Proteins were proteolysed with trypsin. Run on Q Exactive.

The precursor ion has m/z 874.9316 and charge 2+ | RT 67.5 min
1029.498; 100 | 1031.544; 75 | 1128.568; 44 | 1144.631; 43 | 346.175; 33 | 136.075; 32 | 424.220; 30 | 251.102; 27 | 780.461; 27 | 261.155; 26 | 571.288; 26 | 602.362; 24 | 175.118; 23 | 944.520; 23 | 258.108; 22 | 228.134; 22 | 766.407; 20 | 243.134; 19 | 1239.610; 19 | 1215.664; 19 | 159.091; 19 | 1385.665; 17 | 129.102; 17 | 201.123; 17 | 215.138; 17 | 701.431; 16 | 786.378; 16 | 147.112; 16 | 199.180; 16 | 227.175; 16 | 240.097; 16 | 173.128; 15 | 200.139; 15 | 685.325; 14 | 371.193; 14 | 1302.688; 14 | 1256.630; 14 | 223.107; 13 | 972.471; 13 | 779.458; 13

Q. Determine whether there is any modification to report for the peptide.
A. No, none to report.

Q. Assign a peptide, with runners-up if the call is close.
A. YSIEQVGVSTNFYGGK
Confidence in the match: 0.99

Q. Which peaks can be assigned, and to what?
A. y1-H2O = 129.102 | Imm-Y = 136.075 | y1 = 147.112 | internal SI-CO = 173.128 | internal QV-CO = 200.139 | internal SI = 201.123 | internal IE-CO = 215.138 | a2 = 223.107 | internal QV = 228.134 | internal EQ-H2O = 240.097 | internal IE = 243.134 | b2 = 251.102 | internal EQ = 258.108 | y3 = 261.155 | b3-H2O = 346.175 | internal IEQ = 371.193 | y4 = 424.220 | y5 = 571.288 | y6 = 685.325 | y7 = 786.378 | y9 = 972.471 | y10 = 1029.498 | y11 = 1128.568 | y12-NH3 = 1239.610 | y12 = 1256.630 | y13 = 1385.665

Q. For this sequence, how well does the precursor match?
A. The calculated m/z equals 874.9281; accordingly, the error equals +4.0 ppm.

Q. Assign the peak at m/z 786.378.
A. Peak at m/z 786.378, assigned y7: the last 7 residues (TNFYGGK), charge 1+.

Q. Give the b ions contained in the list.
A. b2.